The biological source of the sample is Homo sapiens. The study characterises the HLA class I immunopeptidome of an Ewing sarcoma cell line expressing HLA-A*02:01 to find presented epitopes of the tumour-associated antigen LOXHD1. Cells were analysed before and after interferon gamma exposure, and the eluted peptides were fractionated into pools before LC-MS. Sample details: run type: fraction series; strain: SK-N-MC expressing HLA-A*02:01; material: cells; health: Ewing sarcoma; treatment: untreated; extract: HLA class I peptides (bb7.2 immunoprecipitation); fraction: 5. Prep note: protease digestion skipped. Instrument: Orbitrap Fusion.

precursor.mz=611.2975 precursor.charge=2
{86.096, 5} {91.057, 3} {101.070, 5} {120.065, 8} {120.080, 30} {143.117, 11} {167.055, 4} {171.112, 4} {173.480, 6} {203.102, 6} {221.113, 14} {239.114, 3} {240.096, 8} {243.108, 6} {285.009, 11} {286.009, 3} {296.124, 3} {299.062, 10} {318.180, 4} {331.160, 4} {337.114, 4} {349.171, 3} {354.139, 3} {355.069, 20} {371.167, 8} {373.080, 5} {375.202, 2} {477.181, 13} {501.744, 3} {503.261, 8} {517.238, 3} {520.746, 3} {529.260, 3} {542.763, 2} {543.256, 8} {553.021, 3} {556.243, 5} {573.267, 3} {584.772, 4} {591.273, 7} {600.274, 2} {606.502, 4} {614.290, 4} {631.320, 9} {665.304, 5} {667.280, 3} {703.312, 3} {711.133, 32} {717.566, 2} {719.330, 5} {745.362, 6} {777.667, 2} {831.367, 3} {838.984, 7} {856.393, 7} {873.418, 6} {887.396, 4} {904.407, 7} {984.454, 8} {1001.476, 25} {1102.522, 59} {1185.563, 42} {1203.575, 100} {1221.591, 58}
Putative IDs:
- GLFGQQNQQTT [99%]
Modified residues: none
Calculated mass: 1220.5786 Da
Error: +1.5 ppm
Matched intensity: 48%
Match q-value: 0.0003
Measured neutral mass: 1220.580 Da
Residues whose order the peaks leave open: G1-L2
Assignments: 120.065: y1 | 221.113: y2 | 349.171: y3 | 591.273: y5 | 719.330: y6 | 904.407: y8 | 171.112: b2 | 318.180: b3 | 375.202: b4 | 503.261: b5 | 631.320: b6 | 745.362: b7 | 873.418: b8 | 1001.476: b9 | 1102.522: b10 | 203.102: y2-18 | 331.160: y3-18 | 573.267: y5-18 | 614.290: b6-17 | 856.393: b8-17 | 984.454: b9-17 | 143.117: a2 | 1221.591: p | 371.167: internal QQN | 86.096: immonium L/I | 101.070: immonium Q | 120.080: immonium F